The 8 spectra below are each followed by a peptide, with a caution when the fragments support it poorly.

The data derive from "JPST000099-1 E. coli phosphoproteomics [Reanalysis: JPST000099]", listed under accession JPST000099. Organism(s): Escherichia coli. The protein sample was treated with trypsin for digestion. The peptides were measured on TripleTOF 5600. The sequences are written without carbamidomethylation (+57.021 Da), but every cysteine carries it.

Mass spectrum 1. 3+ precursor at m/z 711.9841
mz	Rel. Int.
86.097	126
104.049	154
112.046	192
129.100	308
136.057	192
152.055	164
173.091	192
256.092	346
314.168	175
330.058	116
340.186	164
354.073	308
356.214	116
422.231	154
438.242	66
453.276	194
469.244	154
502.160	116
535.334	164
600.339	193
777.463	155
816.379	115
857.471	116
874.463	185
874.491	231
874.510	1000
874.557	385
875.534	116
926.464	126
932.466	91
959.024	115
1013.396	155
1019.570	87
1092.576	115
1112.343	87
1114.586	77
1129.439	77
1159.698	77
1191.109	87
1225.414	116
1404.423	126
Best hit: S(ph)GEIDMTNNSMPIELFQK (85%)
Modified residues: phosphorylation on S1
Monoisotopic mass: 2132.9160 Da
Protein's organism: Escherichia coli
Peak identities: 86.097 Imm-L/I, 256.092 b3-H3PO4, 354.073 b3, 453.276 int. PIEL, 535.334 y4, 777.463 y6, 857.471 y7-NH3, 874.510 y7, 1092.576 y9, 1112.343 b10-NH3

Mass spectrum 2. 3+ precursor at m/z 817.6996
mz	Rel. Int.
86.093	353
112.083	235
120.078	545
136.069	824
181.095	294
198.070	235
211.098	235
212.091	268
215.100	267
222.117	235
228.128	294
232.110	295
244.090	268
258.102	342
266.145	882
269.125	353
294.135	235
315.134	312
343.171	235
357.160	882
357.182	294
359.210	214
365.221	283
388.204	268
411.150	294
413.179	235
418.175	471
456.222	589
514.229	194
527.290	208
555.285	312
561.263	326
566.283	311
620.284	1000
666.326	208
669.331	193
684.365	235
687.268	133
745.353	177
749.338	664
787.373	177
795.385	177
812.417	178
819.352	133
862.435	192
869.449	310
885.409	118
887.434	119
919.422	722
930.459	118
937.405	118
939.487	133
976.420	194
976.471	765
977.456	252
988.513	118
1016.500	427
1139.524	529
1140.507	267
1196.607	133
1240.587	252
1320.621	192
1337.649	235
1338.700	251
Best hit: T(ph)LCVVQEGFPTYGGLEGGAMER (85%)
Modified residues: phosphorylation on T1
Monoisotopic mass: 2450.0647 Da
Protein's organism: Escherichia coli
Peak identities: 120.078 Imm-F, 315.134 int. QEG, 357.160 b3-H3PO4, 357.182 int. VQE, 418.175 y3-NH3, 456.222 b4-H3PO4, 555.285 b5-H3PO4, 561.263 y11-H2O++, 620.284 y6, 666.326 y19+++, 749.338 y7, 812.417 b7-H3PO4, 919.422 y9, 976.471 y10, 1016.500 b9-H3PO4, 1139.524 y11, 1240.587 y12, 1320.621 y13-NH3, 1337.649 y13

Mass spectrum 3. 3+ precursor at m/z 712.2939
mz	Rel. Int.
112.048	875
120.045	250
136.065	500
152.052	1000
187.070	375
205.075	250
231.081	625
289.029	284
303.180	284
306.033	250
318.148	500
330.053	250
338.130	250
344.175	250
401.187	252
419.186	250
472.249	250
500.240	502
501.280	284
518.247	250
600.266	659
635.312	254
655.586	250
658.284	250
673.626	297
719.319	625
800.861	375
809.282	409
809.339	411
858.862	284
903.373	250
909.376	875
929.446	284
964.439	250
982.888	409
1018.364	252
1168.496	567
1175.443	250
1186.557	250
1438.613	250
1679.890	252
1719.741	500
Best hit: GLM(ox)TVGEM(ox)SSTS(ph)LEHCQR (20%) / GLM(ox)TVGEM(ox)SS(ph)TSLEHCQR (15%) / GLM(ox)TVGEM(ox)S(ph)STSLEHCQR (15%) / GLM(ox)TVGEM(ox)SST(ph)SLEHCQR (10%)
Peak identities for the leading candidate: 303.180 y2, 318.148 b3, 401.187 b4-H2O, 600.266 y4, 858.862 y14++, 909.376 y15++, 982.888 y16++, 1186.557 y10-H3PO4, 1719.741 y15-H3PO4

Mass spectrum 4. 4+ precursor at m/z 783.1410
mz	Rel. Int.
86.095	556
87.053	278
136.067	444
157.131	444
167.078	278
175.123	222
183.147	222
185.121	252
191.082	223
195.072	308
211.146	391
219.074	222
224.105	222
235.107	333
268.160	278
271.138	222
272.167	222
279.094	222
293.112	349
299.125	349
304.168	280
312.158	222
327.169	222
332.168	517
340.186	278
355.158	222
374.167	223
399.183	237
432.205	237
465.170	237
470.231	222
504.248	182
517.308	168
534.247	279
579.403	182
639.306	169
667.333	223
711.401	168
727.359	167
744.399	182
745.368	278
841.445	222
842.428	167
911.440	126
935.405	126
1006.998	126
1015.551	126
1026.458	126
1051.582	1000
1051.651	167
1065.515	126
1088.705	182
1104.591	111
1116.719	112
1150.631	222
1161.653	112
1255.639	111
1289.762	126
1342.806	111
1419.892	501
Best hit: AIM(ox)ASDLGLNPNSAGS(ph)DIRVPLPPLTEER (40%) / AIM(ox)ASDLGLNPNS(ph)AGSDIRVPLPPLTEER (40%) / AIM(ox)AS(ph)DLGLNPNSAGSDIRVPLPPLTEER (10%)
Protein's organism: Escherichia coli
Peak identities for the leading candidate: 86.095 Imm-L/I, 157.131 a2, 304.168 a3, 332.168 b3, 534.247 y4, 667.333 int. PPLTEE, 727.359 y6-NH3, 744.399 y6, 841.445 y7, 842.428 y23+++, 1006.998 y18-H2O++, 1015.551 y19-H3PO4++, 1051.582 y9, 1150.631 y10

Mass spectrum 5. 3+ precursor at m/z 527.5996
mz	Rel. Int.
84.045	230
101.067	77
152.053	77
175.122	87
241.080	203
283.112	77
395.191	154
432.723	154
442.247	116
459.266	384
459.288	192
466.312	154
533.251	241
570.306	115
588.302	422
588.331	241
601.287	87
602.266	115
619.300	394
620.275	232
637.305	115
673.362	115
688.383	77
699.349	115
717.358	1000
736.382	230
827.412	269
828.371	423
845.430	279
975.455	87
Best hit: QNHLGSVQEEGNLR (90%)
Modified residues: none
Monoisotopic mass: 1579.7703 Da
Protein's organism: Escherichia coli
Peak identities: 84.045 Imm-E-H2O, 175.122 y1, 432.723 b8++, 442.247 y4-NH3, 459.266 y4, 533.251 b5-NH3, 570.306 y5-H2O, 588.302 y5, 619.300 b6-H2O, 620.275 b6-NH3, 637.305 b6, 699.349 y6-H2O, 717.358 y6, 736.382 b7, 827.412 y7-H2O, 828.371 y7-NH3, 845.430 y7, 975.455 b9-H2O

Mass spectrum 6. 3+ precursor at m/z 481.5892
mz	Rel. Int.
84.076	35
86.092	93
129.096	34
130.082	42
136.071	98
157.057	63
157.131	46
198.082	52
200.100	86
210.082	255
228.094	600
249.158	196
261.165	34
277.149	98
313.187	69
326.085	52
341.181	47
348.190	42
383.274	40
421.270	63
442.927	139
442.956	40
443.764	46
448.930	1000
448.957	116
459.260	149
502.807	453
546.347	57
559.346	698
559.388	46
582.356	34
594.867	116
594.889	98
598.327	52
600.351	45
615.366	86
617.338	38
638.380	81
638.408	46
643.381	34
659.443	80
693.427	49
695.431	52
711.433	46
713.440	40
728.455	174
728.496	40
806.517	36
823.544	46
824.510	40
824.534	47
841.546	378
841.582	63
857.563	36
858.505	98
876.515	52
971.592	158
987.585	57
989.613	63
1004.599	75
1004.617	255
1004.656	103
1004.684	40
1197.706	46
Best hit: S(ph)SAIYLLRPTNK (90%) / SS(ph)AIYLLRPTNK (5%)
Modified residues: phosphorylation on S1
Monoisotopic mass: 1441.7330 Da
Protein's organism: Escherichia coli
Peak identities for the leading candidate: 341.181 b4-H3PO4, 421.270 y7++, 443.764 b8-H3PO4++, 448.930 precursor-H3PO4+++, 459.260 y4, 502.807 y8++, 546.347 int. YLLR, 559.346 y9++, 594.867 y10++, 598.327 y5-NH3, 615.366 y5, 617.338 b6-H3PO4, 638.380 y11++, 711.433 y6-NH3, 728.455 y6, 824.510 y7-NH3, 841.546 y7, 987.585 y8-NH3, 1004.599 y8

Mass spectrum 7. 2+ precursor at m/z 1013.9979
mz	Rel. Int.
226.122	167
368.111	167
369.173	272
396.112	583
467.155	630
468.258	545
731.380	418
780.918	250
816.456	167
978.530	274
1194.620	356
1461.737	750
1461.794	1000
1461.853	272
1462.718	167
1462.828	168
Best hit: S(ph)EVAVPGIDASTFDGIIQK (60%)
Peak identities: 369.173 b4-H3PO4, 396.112 b3, 467.155 b4, 731.380 y14++, 780.918 y15++, 1194.620 y11, 1461.737 y14

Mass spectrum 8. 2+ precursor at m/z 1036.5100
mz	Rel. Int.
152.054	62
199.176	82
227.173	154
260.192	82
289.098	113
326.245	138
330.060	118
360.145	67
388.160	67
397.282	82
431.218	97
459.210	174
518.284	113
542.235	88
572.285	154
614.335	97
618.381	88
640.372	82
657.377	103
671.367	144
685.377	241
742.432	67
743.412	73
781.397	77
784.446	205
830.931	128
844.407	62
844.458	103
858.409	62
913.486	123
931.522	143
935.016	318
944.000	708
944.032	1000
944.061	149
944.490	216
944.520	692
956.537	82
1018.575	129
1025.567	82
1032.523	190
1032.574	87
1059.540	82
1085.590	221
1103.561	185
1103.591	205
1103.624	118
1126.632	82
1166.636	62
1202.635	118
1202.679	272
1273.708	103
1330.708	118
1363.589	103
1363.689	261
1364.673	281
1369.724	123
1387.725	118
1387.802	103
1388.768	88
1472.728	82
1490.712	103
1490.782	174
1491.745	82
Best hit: IIVACGGAVATS(ph)TMAAEEIK (35%) / IIVACGGAVAT(ph)STMAAEEIK (35%) / IIVACGGAVATST(ph)MAAEEIK (20%)
Protein's organism: Escherichia coli
Peak identities for the leading candidate: 227.173 b2, 326.245 b3, 397.282 b4, 518.284 y4, 614.335 b6